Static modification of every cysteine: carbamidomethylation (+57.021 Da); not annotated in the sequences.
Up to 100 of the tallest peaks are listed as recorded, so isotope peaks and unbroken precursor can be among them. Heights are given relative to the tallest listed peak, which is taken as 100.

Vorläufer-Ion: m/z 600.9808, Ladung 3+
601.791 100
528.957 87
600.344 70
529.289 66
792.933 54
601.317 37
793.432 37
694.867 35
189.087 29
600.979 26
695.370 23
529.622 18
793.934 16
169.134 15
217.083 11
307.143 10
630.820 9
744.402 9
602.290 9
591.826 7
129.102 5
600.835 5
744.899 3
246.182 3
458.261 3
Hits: {"SEPVKLRPHNQAHCK": "90%"}
Mods: only the fixed ones
Chemical formula: C76H125N27O22S
Error: -0.4 ppm
Intensity explained: 69%
Bonds covered: 5 of 14
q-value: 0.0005
Protein match: DNA-binding transcriptional dual regulator (fnrA, Q88F34)
Precursor neutral mass: 1799.921 Da
Order taken from the database: S1-E2, L6-H13, C14-K15
Peak identities:
- 129.102: y1-H2O
- 189.087: a2
- 217.083: b2
- 307.143: y2
- 528.957: y13 3+
- 529.289: y13 3+ M+1
- 529.622: y13 3+ M+2
- 600.979: precursor 3+
- 601.317: precursor 3+ M+1
- 630.820: y10 2+
- 694.867: y11 2+
- 695.370: y11 2+ M+1
- 744.402: y12 2+
- 744.899: y12 2+ M+1
- 792.933: y13 2+
- 793.432: y13 2+ M+1
- 793.934: y13 2+ M+2

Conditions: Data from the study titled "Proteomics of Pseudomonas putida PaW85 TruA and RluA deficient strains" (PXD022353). Sample origin: Pseudomonas putida KT2440. Experimental condition: strain: PaW85 (KT2440 isogenic); material: whole cells; genotype: wild type; medium: M9 glucose + casamino acids; time: mid-log phase. The protein sample was treated with trypsin for digestion. MS/MS acquired on LTQ Orbitrap XL.